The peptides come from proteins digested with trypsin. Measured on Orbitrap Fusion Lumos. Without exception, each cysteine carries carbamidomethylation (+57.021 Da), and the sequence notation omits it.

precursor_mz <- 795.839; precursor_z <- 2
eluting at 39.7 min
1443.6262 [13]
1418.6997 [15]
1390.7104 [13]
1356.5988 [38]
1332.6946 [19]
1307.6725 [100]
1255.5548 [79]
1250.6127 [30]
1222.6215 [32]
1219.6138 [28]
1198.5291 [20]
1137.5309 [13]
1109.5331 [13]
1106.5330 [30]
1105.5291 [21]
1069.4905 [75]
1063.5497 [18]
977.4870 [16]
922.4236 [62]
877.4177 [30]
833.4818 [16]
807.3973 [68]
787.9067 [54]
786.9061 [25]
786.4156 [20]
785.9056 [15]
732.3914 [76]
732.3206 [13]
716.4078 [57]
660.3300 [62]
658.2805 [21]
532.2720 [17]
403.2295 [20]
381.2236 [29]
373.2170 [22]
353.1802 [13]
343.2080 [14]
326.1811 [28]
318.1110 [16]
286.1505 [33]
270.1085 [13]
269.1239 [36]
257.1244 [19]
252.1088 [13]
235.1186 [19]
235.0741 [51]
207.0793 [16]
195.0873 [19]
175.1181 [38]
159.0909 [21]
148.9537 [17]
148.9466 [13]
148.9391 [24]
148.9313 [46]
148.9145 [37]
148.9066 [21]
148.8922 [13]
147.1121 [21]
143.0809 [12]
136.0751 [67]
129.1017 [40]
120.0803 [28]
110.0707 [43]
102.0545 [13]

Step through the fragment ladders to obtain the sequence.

A neutral mass of 1589.663 Da follows from the precursor at m/z 795.839 with charge 2+.

y series, C-terminal residue first, counted from water plus a proton (19.018):
y1 175.1181: +156.1003 = R
y3 403.2295: +228.1114 = a gap that may be D + L/I, or E + V, or M + P (this step gives no order)
y4 532.2720: +129.0425 = E
y(n) 660.3300: +128.0580 = a gap that may be Q, or A + G (this step gives no order)
y(n) 807.3973: +147.0673 = F
y(n) 922.4236: +115.0263 = D
y(n) 1069.4905: +147.0669 = F
y(n) 1198.5291: +129.0386 = E
y(n) 1255.5548: +57.0257 = G
y(n) 1356.5988: +101.0440 = T
y(n) 1443.6262: +87.0274 = S
From the last y ion to the whole peptide (MH+): 147.04 = M(+15.99)

Putting the steps together: M[Oxidation]STGEFDF{128.0580}E{228.1114}R. This is not a full sequence.

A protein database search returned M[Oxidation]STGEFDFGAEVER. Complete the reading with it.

GA weighs 128.059, for the gap of 128.0580.
VE weighs 228.111, for the gap of 228.1114.
The whole peptide comes to 1589.667 Da, against 1589.663 measured.

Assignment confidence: very strong
Assignments:
175.12 y1
403.23 y3
532.27 y4
660.33 y6
807.40 y7
922.42 y8
1069.49 y9
1198.53 y10
1255.55 y11
1356.60 y12
1443.63 y13
235.07 b2
286.15 y2-H2O
318.11 b3-H2O
207.08 a2
102.05 imm E
120.08 imm F